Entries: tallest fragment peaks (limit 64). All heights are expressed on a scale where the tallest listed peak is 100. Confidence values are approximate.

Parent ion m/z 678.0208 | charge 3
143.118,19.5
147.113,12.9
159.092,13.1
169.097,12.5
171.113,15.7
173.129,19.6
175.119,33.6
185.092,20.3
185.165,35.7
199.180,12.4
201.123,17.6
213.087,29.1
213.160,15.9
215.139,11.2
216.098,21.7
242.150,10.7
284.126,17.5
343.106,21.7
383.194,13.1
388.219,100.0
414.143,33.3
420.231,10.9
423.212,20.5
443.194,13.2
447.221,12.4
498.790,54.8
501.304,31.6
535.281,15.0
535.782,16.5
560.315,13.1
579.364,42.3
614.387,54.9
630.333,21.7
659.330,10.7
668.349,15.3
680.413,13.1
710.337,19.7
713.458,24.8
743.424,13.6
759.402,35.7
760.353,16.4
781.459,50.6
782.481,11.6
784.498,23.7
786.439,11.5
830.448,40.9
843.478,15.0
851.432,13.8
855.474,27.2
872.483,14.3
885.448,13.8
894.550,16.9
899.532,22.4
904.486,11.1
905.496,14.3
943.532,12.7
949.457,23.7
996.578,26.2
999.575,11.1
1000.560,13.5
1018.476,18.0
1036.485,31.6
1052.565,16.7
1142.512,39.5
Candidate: WVHPGDSLGSPDAVLLPGSK
Est. probability: 99%
Modifications: none
Formula: C92H142N24O28
Calculated monoisotopic mass: 2031.0425 Da
Mass error: -1.0 ppm
Share of listed intensity explained: 35%
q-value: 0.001
Order not shown by the fragments: W1-H3, P4-G9, P17-S19
Fragment annotation:
y4: 388.219
y6: 614.387
y10^2: 498.790
b10: 1036.485
y5: 501.304
y10: 996.578
y7: 713.458
b9: 949.457
y8: 784.498
y9: 899.532
b3: 423.212
b10-H2O: 1018.476
int. PDA: 284.126
imm. W: 159.092
int. PDAV: 383.194
y1: 147.113
y5-H2O^2: 242.150

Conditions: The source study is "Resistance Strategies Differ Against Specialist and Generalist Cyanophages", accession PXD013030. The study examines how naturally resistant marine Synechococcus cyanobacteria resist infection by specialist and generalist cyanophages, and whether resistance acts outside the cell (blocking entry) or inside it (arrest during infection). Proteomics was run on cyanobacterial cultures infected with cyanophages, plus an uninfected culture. Conditions of this sample: organism: Synechococcus; treatment: cyanophage infection. The peptides result from digestion with trypsin. Instrument: Q Exactive; fragmentation: HCD.